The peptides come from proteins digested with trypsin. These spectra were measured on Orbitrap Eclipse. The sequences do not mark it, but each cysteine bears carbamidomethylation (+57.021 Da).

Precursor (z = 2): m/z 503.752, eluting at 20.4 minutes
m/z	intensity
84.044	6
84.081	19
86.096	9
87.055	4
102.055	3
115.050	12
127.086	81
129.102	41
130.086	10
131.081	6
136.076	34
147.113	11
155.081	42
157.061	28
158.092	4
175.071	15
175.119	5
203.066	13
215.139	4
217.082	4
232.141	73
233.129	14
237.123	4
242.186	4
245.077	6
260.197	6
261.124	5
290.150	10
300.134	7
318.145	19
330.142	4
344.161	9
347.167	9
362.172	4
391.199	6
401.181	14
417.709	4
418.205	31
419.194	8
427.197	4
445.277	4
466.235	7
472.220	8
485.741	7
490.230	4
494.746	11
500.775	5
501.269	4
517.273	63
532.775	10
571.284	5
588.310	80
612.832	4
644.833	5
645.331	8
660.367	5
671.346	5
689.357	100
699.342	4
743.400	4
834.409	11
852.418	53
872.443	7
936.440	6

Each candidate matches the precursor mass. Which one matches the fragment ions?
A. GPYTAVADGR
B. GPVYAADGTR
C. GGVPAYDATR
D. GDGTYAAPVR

The answer is A.

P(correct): 99%
Ion assignments: 127.086 (a2) | 136.076 (imm(Y)) | 155.081 (b2) | 158.092 (y1-NH3) | 175.119 (y1) | 232.141 (y2) | 233.129 (PY-CO internal) | 261.124 (PY internal) | 290.150 (a3) | 300.134 (b3-H2O) | 318.145 (b3) | 330.142 (y3-NH3) | 344.161 (PYT-H2O internal) | 347.167 (y3) | 362.172 (PYT internal) | 391.199 (a4) | 401.181 (b4-H2O) | 417.709 (y8-H2O++) | 418.205 (y4) | 419.194 (b4) | 466.235 (y9-H2O++) | 472.220 (b5-H2O) | 490.230 (b5) | 494.746 (precursor-H2O++) | 517.273 (y5) | 571.284 (b6-H2O) | 588.310 (y6) | 671.346 (y7-H2O) | 689.357 (y7) | 834.409 (y8-H2O) | 852.418 (y8)